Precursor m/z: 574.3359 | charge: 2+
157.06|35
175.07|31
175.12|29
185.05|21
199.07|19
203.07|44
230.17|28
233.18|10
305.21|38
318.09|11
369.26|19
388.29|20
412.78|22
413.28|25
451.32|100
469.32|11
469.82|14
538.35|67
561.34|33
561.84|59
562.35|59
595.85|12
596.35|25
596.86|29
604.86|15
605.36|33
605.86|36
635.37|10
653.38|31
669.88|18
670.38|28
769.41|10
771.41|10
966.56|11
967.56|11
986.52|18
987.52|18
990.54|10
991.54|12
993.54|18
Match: (+304.21)-TEIIPDR (60%) / something else (40%)
Neutral mass: 1146.657 Da
Fragment matches: {"y1": 175.12, "whole tag": 305.21}

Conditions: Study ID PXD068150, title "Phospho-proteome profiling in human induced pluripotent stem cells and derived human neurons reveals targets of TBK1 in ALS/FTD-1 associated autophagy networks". Species: Homo sapiens. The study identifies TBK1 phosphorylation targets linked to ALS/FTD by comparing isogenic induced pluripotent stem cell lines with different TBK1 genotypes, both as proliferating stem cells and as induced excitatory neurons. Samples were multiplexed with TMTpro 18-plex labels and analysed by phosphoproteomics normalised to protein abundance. The sample: method: TMTpro 18-plex, Orbitrap HCD MS2. Protein digestion was performed with trypsin. Fragmentation method: HCD.